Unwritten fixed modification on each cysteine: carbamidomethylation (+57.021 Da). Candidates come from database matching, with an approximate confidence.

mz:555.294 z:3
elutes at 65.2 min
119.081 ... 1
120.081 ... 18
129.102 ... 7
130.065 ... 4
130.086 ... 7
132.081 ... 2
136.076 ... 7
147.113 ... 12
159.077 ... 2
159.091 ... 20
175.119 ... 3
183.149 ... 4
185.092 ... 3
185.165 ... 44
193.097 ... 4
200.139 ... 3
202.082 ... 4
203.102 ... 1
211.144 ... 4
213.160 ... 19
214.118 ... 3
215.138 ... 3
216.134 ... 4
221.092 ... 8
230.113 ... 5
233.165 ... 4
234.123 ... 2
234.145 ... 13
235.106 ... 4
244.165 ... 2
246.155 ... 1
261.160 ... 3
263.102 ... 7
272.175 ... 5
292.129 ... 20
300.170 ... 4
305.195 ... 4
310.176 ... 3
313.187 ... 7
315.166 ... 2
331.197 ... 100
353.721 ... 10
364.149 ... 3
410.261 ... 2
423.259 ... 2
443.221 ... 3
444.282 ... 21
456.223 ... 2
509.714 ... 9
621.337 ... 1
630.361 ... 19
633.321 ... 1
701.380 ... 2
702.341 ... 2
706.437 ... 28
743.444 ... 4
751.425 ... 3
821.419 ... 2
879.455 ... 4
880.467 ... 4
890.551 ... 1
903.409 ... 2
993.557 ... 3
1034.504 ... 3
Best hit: VIFDTGSSNLWIPSK
Confidence: 0.99
Modifications: none
Chemical formula: C77H118N18O23
Calculated mass: 1662.8617 Da
Backbone bonds with an ion: 8 of 14
Protein's organism: Psylliodes chrysocephalus
Residues the ladder does not order: V1-I2, F3-G6, S7-N9
Peak assignments:
- Imm-F, 120.081
- y_1-H2O, 129.102
- y_1-NH3, 130.086
- y_1, 147.113
- internal TG, 159.077
- Imm-W, 159.091
- internal IP-CO, 183.149
- internal PS, 185.092
- a_2, 185.165
- internal SN, 202.082
- internal IP, 211.144
- b_2, 213.160
- y_2-H2O, 216.134
- internal IF-CO, 233.165
- y_2, 234.145
- internal FD-CO, 235.106
- internal IF, 261.160
- internal FD, 263.102
- internal LW-CO, 272.175
- internal LW, 300.170
- y_3-H2O, 313.187
- y_3, 331.197
- internal FDT, 364.149
- y_4, 444.282
- y_5, 630.361
- b_6, 633.321
- b_7-H2O, 702.341
- y_6, 743.444
- b_10, 1034.504
Further peaks fit a co-eluting peptide: VNTQILLENTLLYK (3+, m/z 554.65): b_2 214.118, y_2 310.176, b_3 315.166, y_3 423.259, b_4 443.221, y_8 993.557

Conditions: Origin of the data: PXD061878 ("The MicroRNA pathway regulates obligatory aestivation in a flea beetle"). Material from Psylliodes chrysocephalus was analysed. Sample details: material: whole body, adult females (pool of 4). Digestion: trypsin. Instrument = Q Exactive; fragmentation = HCD.